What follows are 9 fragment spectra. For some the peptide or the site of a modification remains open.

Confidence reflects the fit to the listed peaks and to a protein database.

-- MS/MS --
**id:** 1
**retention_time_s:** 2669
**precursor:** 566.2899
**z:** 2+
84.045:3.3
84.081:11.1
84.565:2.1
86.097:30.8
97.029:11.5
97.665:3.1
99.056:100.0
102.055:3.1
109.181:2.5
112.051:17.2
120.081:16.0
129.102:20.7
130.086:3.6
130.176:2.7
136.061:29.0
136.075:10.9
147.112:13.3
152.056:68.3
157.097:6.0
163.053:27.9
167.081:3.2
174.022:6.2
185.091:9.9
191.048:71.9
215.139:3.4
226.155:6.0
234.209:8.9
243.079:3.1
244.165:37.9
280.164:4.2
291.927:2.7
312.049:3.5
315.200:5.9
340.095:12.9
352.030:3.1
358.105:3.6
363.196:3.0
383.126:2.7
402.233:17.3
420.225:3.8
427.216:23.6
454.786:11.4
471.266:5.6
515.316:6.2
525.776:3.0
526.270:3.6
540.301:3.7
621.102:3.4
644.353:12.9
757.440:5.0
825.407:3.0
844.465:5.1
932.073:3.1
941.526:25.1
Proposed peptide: [Carbamyl]-M[Oxidation]PSLEISAPK (confidence 0.99)
Peak annotations: 84.05: imm. E-H2O; 84.08: imm. K-NH3; 86.10: imm. L/I; 102.06: imm. E; 129.10: y1-H2O; 130.09: y1-NH3; 147.11: y1; 163.05: a1; 191.05: b1; 226.16: y2-H2O; 244.17: y2; 315.20: y3; 402.23: y4; 427.22: internal PSLE; 471.27: y9++; 515.32: y5; 540.30: internal PSLEI; 644.35: y6; 757.44: y7; 844.47: y8; 941.53: y9

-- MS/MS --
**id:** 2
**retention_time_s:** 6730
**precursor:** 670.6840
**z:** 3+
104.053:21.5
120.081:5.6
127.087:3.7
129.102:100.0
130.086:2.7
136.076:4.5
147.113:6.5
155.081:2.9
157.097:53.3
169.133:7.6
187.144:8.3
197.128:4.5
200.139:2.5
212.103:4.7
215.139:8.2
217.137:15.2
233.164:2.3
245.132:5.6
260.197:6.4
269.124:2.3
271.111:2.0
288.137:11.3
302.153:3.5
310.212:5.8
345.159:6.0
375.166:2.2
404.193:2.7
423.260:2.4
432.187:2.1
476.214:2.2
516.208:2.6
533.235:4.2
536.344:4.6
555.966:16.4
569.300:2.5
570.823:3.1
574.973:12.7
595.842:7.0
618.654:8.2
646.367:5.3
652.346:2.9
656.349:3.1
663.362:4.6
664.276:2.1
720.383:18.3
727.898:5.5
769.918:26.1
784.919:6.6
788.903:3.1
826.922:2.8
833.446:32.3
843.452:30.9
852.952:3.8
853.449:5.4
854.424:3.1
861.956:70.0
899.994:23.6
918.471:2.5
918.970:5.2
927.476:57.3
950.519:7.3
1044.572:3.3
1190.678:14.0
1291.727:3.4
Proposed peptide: [Carbamyl]-IMGPNYTPGKKEDLYLK (confidence 0.99)
Peak annotations: 104.05: imm. M; 127.09: internal GP-CO; 129.10: a1; 130.09: y1-NH3; 136.08: imm. Y; 147.11: y1; 155.08: internal GP; 157.10: b1; 212.10: internal PN; 260.20: y2; 269.12: internal GPN; 288.14: b2; 345.16: b3; 375.17: internal PNY; 423.26: y3; 432.19: internal GPNY; 476.21: internal PNYT; 536.34: y4; 555.97: y14+++; 574.97: y15+++; 595.84: y10++; 618.65: y16+++; 646.37: y11++; 727.90: y12++; 784.92: y13++; 833.45: y14++; 852.95: y15-H2O++; 853.45: y15-NH3++; 861.96: y15++; 918.47: y16-H2O++; 918.97: y16-NH3++; 927.48: y16++; 1190.68: y10; 1291.73: y11

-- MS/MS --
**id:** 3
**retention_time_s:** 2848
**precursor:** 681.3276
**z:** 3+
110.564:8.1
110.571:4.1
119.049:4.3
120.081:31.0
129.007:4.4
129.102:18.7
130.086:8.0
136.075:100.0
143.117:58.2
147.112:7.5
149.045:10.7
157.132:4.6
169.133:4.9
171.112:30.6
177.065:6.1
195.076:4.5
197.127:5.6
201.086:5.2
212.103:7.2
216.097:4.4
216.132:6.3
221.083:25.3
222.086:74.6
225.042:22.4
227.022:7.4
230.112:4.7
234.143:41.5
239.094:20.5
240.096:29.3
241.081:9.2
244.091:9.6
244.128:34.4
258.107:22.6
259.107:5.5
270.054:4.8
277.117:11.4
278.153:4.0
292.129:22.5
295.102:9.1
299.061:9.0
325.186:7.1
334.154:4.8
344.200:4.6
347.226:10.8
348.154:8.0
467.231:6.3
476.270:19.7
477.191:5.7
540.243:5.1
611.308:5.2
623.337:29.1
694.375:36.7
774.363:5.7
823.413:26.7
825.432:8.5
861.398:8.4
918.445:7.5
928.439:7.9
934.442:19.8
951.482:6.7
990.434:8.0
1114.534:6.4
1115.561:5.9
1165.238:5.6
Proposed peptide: GIVDQSQ[Deamidated]QAYQEAFEISK (confidence 0.35); GIVDQSQQ[Deamidated]AYQEAFEISK (confidence 0.30); GIVDQ[Deamidated]SQQAYQEAFEISK (confidence 0.30)
Peak annotations for the first candidate: 120.08: imm. F; 129.10: y1-H2O; 130.09: y1-NH3; 136.08: imm. Y; 143.12: a2; 147.11: y1; 171.11: b2; 201.09: internal EA; 216.10: internal QS; 216.13: y2-H2O; 230.11: internal Q[Deamidated]Q-CO; 234.14: y2; 244.09: internal DQ; 258.11: internal Q[Deamidated]Q; 259.11: internal FE-H2O; 277.12: internal FE; 292.13: internal YQ; 347.23: y3; 348.15: internal EAF; 467.23: y8-H2O++; 476.27: y4; 623.34: y5; 694.38: y6; 823.41: y7; 928.44: b9; 934.44: y8-NH3; 951.48: y8; 1114.53: y9

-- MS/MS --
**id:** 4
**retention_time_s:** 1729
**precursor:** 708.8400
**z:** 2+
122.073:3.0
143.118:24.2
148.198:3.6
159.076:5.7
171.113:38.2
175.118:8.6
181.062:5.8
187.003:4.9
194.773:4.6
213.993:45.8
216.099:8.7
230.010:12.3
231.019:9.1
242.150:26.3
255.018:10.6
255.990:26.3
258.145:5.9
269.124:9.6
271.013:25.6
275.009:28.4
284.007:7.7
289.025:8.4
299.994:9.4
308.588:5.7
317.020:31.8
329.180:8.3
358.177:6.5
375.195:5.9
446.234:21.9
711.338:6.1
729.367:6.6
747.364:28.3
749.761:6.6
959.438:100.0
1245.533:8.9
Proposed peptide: AVASQPDSVDAAER isolated at M+1 (confidence 0.90)
Peak annotations: 143.12: a2; 159.08: internal AS; 171.11: b2; 175.12: y1; 216.10: internal SQ; 242.15: b3; 258.15: internal VAS; 329.18: b4; 375.20: y3; 446.23: y4; 747.36: y7; 959.44: y9

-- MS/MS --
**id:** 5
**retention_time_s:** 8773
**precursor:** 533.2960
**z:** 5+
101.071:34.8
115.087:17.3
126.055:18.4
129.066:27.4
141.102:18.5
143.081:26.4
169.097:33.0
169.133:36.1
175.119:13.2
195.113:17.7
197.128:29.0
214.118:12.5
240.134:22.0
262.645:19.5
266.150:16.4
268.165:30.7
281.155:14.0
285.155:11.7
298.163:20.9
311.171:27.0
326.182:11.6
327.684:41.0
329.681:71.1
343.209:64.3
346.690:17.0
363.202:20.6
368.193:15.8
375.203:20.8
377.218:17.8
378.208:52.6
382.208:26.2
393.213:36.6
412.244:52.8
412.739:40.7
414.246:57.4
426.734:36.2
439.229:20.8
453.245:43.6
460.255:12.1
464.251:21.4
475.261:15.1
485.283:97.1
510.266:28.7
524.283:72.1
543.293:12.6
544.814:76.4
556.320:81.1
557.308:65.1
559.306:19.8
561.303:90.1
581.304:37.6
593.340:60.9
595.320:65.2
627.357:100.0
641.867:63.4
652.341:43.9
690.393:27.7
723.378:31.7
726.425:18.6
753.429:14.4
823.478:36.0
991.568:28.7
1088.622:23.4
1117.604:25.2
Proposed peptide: GAPAAAAAAAPPPTPAPPPPPAPVAAAAPAR (confidence 0.99)
Peak annotations: 101.07: a2; 115.09: internal AA-CO; 129.07: b2; 141.10: internal AP-CO; 143.08: internal AA; 169.10: internal AP; 169.13: internal PV-CO; 175.12: y1; 195.11: internal PP; 197.13: internal PV; 214.12: internal AAA; 240.13: internal APA; 266.15: internal APP; 268.17: internal APV; 285.16: internal AAAA; 311.17: internal APAA; 326.18: y3-NH3; 343.21: y3; 363.20: internal APPP; 368.19: b5; 382.21: internal PAAAA; 393.21: internal PPPT; 412.24: y9++; 414.25: y4; 439.23: b6; 453.25: internal PAAAAA; 460.26: internal PAPPP; 464.25: internal PPTPA; 485.28: y5; 510.27: b7; 544.81: y12++; 556.32: y6; 557.31: internal PAPPPP; 561.30: internal PPPTPA; 581.30: b8; 593.34: y13++; 627.36: y7; 641.87: y14++; 652.34: b9; 690.39: y15++; 723.38: b10; 726.43: y8; 823.48: y9; 991.57: y11; 1088.62: y12

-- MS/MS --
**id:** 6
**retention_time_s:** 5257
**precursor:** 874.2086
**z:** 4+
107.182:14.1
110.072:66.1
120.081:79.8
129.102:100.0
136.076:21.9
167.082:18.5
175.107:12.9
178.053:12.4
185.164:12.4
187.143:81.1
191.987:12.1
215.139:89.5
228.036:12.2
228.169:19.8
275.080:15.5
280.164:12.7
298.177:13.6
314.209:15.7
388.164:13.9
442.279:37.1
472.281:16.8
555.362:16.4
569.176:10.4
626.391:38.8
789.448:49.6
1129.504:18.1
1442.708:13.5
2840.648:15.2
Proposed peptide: TLVKNC[Carbamidomethyl]IVLIDSTPYRQWYESHYALPLGR isolated at M+1 (confidence 0.60)
Peak annotations: 110.07: imm. H; 136.08: imm. Y; 187.14: a2; 215.14: b2; 228.17: internal VK; 275.08: internal NC[Carbamidomethyl]; 314.21: b3; 388.16: internal NC[Carbamidomethyl]I; 442.28: y4; 555.36: y5; 626.39: y6; 789.45: y7

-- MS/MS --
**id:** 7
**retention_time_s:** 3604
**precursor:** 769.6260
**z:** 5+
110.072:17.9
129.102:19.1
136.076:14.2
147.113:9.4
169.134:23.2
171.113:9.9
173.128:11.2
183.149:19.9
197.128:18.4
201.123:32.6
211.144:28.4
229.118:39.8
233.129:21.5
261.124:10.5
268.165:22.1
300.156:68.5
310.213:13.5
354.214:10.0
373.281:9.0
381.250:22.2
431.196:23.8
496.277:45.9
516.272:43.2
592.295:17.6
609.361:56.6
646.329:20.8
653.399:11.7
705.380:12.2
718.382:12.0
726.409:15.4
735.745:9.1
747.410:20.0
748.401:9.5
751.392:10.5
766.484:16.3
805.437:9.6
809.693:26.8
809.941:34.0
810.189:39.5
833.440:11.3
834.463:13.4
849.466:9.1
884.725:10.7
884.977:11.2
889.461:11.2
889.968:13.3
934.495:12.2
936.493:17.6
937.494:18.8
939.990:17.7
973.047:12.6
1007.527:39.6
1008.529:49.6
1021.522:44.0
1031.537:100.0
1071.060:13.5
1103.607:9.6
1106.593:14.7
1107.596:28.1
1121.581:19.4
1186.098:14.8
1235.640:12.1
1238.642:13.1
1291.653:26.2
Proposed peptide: LPVALDPGAKISVIVETVYTHVLHPYPTQITQSEK (confidence 0.99)
Peak annotations: 110.07: imm. H; 129.10: y1-H2O; 136.08: imm. Y; 147.11: y1; 169.13: internal PV-CO; 171.11: internal VA; 173.13: internal IS-CO; 183.15: a2; 197.13: internal PV; 201.12: internal IS; 211.14: b2; 229.12: internal LD; 233.13: internal PY-CO; 261.12: internal PY; 268.17: internal PVA; 300.16: internal ALD; 310.21: b3; 354.21: internal PGAK; 381.25: b4; 496.28: internal PVALD; 516.27: y9++; 592.30: y5; 609.36: b6; 646.33: y11++; 705.38: y6; 833.44: y7; 889.46: y15++; 889.97: y15++ isotope; 939.99: y16++; 1021.52: y17++; 1031.54: y9; 1071.06: y18++; 1121.58: y19++; 1186.10: y20++; 1235.64: y21++; 1291.65: y11

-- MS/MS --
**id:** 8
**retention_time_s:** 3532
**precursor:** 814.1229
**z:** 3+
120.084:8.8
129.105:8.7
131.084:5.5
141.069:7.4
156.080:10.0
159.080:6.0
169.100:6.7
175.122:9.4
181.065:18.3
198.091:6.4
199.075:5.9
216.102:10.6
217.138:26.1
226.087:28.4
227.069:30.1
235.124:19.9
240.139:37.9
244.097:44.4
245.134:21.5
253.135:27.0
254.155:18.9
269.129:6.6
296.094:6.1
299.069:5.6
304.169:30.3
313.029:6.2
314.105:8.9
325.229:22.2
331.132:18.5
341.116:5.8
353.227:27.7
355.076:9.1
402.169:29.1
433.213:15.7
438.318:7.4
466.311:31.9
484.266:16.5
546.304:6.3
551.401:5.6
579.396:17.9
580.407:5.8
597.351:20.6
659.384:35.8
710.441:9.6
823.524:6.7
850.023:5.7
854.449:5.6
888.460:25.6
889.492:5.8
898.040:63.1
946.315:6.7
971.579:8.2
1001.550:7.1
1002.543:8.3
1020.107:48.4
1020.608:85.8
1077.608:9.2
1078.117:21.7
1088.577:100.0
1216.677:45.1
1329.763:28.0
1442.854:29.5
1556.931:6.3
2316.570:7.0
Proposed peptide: ASQDPFPAAIILKVALNM[Oxidation]ARGLK (confidence 0.60)
Peak annotations: 120.08: imm. F; 131.08: a2; 159.08: b2; 269.13: b3-H2O; 402.17: b4; 898.04: y17++; 971.58: y18++; 1020.11: y19++; 1020.61: y19++ isotope; 1077.61: y20++; 1078.12: y20++ isotope; 1442.85: y13

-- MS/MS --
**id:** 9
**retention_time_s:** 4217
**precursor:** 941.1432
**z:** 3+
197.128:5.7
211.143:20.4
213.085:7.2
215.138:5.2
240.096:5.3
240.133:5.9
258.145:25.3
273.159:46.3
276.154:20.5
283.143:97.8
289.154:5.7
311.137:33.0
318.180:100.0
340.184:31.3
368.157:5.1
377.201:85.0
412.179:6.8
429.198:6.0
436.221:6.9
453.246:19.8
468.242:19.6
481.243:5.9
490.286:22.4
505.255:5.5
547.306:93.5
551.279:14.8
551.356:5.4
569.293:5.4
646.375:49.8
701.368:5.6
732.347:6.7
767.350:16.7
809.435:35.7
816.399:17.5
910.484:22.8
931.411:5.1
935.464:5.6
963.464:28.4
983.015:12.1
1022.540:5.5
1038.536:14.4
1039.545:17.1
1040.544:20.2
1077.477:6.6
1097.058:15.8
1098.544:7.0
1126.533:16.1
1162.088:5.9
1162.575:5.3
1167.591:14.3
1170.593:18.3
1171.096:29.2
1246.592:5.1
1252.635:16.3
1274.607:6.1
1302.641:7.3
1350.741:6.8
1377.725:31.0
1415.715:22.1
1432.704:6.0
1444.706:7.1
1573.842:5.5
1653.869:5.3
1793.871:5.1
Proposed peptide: GLFYFDNSFRPVPLEQTYVGITEK isolated at M+1 (confidence 0.90)
Peak annotations: 197.13: internal PV; 211.14: internal PL; 215.14: internal IT; 258.15: y2-H2O; 276.15: y2; 283.14: internal FY-CO; 311.14: internal FY; 318.18: b3; 340.18: internal PLE; 377.20: y3; 453.25: a4; 468.24: internal PLEQ; 481.24: b4; 490.29: y4; 547.31: y5; 569.29: internal PLEQT; 646.38: y6; 809.44: y7; 910.48: y8; 1038.54: y9; 1039.55: y18++; 1097.06: y19++; 1162.09: y20-NH3++; 1167.59: y10; 1170.59: y20++; 1171.10: y20++ isotope; 1377.73: y12; 1573.84: y14

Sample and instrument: The sample comes from Homo sapiens. The digest was prepared with trypsin. Frag. method: HCD.